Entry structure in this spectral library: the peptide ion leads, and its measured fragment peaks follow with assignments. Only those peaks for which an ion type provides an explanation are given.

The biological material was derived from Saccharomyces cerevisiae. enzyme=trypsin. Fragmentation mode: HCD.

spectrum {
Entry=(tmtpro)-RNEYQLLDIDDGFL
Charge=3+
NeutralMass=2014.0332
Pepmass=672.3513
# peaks
(120.081,872) <imm(F)>
(136.076,50) <imm(Y)>
(201.123,84) <internal LD-CO>
(229.118,63) <internal LD>
(279.170,70) <y2>
(498.265,139) <b5(2+)>
(554.806,163) <b6(2+)>
(555.308,214) <b6(2+) iso1>
(611.349,126) <b7(2+)>
(668.862,737) <b8(2+)>
(669.363,999) <b8(2+) iso1>
(725.401,62) <b9(2+)>
(725.905,80) <b9(2+) iso1>
(782.917,60) <b10(2+)>
(840.429,73) <b11(2+)>
(868.936,48) <b12(2+)>
(995.528,40) <b5>
(996.527,46) <b5 iso1>
(1108.600,40) <b6>
(1336.715,54) <b8>
}
Probability correct: 0.99

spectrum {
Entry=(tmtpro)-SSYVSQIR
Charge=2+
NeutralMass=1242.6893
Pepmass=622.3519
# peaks
(175.119,999) <y1>
(271.176,264) <y2-NH3>
(305.214,332) <cleaved tag>
(613.347,341) <p-H2O(2+)>
(642.342,794) <b3>
(741.410,752) <b4>
(828.441,326) <b5>
(852.456,453) <y7>
(938.486,205) <b6-H2O>
(956.498,390) <b6>
}
Probability correct: 0.99